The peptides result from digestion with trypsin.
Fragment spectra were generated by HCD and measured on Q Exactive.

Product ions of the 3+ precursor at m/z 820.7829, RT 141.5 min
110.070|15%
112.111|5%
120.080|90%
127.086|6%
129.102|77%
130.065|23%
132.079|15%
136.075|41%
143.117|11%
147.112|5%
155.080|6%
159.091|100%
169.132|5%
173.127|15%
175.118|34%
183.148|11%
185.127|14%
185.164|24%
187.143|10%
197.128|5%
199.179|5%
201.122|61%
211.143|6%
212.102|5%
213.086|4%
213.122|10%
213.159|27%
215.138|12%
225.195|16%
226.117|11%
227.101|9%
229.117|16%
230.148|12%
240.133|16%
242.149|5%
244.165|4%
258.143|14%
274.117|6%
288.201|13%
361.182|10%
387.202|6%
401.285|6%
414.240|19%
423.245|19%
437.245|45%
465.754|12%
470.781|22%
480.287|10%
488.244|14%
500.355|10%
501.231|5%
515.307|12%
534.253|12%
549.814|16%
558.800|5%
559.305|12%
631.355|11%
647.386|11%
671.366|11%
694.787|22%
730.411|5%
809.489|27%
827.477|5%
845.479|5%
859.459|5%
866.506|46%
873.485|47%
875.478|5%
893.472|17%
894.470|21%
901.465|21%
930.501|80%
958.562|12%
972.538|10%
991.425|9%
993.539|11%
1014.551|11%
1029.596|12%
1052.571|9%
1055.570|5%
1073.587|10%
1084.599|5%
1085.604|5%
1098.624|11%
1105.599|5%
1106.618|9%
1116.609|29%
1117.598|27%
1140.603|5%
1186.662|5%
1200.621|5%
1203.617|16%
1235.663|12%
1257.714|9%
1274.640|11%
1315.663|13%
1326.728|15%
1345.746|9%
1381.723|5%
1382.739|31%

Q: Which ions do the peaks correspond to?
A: 175.12 is y1 +R, 288.20 is y2 +L, 401.29 is y3 +L, 500.36 is y4 +V, 647.39 is y5 +M[+15.9949], 873.49 is y7 +PE, 437.25 is y7(2+), 930.50 is y8 +G, 465.75 is y8(2+), 558.80 is y9(2+) +W, 1203.62 is y10 +S, 1274.64 is y11 +A, 1116.61 is y20(2+), 229.12 is b2 +DL, 859.46 is b8, 972.54 is b9 +L, 1073.59 is b10 +T, 1186.66 is b11 +L, 1257.71 is b12 +A, 866.51 is y8-CH4SO, 1055.57 is b10-H2O, 1326.73 is b13-H2O, 201.12 is a2, 631.36 is int. PPSVHL, 110.07 is H immonium, 159.09 is W immonium

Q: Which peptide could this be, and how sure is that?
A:
1. DLPPSVHLLTLASWGPEM[+15.9949]VLLR - very high

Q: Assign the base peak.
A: m/z 159.091 is W immonium: the immonium ion of tryptophan.

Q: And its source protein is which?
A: Lysosomal alpha-mannosidase (MAN2B1, O00754), residues 895 to 916.

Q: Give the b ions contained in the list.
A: b2, b8, b9, b10, b11 and b12.

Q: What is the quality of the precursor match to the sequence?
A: That is an error of +0.9 ppm, since the calculated m/z is 820.7822.